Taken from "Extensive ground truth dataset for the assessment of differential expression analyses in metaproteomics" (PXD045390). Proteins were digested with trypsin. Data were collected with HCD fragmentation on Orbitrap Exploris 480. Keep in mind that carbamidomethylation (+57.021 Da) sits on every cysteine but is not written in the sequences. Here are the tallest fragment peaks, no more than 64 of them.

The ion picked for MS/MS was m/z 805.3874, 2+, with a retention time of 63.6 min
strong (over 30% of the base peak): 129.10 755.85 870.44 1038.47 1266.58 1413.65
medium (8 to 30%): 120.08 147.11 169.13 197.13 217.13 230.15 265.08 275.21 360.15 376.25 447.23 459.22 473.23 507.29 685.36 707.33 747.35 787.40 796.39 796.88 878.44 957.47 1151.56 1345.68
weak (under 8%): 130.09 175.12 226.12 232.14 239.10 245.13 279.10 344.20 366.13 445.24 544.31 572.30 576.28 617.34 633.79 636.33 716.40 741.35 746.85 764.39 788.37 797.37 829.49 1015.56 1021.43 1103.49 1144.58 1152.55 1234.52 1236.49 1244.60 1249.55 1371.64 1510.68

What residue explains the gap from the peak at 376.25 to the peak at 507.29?
The separation is 131.04, consistent with methionine (M) at residue mass 131.04.

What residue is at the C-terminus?
Lysine, written K.

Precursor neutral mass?
Computed: 1608.760 Da. Method: (m/z − 1.00728) × 2.

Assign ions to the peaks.
- immonium F, 120.08
- y1-H2O, 129.10
- y1-NH3, 130.09
- y1, 147.11
- a2, 169.13
- b2, 197.13
- int(PF-CO), 217.13
- int(TK), 230.15
- int(PF), 245.13
- y2, 275.21
- b3, 344.20
- int(PFD), 360.15
- y3, 376.25
- b4, 459.22
- y4, 507.29
- a5, 544.31
- b5, 572.30
- y9^2, 576.28
- y10^2, 633.79
- y5, 636.33
- y11^2, 707.33
- y12-H2O^2, 746.85
- y12-H2O^2 isotope, 747.35
- y12^2, 755.85
- y6, 764.39
- prec-H2O^2, 796.39
- prec-NH3^2, 796.88
- y7, 878.44
- y8-NH3, 1021.43
- y8, 1038.47
- b9, 1103.49
- y9, 1151.56
- b10, 1234.52
- y10-NH3, 1249.55
- y10, 1266.58
- y11, 1413.65
- y12, 1510.68

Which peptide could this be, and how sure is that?
VPFDICNQEMTKK
Probability: 99%